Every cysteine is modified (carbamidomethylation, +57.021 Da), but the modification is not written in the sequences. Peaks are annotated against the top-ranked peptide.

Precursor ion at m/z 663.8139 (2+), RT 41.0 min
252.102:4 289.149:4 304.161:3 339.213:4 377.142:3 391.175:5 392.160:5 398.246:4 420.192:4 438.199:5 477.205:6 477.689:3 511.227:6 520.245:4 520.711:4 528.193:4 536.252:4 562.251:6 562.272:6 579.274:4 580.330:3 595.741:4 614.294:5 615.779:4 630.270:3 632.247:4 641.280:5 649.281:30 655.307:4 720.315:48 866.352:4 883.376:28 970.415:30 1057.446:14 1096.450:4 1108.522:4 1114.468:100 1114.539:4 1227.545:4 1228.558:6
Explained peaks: 304.16 (y2 +ER), 562.25 (y4 +EE), 649.28 (y5 +S), 720.32 (y6 +A), 883.38 (y7 +Y), 970.42 (y8 +S), 1057.45 (y9 +S), 1114.47 (y10 +G), 1227.55 (y11 +L), 632.25 (y5-NH3), 866.35 (y7-NH3), 477.21 (y8-NH3++), 520.71 (y9-NH3++), 1096.45 (y10-H2O), 655.31 (prec-NH3++), 1228.56 (y11 isotope)
Top candidate: VLGSSYASEEER 99%
Modifications: none
Calculated monoisotopic mass: 1325.6099 Da
Precursor error: +2.5 ppm
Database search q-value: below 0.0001
Measured neutral mass: 1325.613 Da

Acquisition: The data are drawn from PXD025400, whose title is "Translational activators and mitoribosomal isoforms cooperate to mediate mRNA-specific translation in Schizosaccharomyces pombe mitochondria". Sample from Schizosaccharomyces pombe 927. The sample: material: mitochondria; extract: anti-cMyc immunoprecipitate. Digestion protease: trypsin. The data come from timsTOF Pro.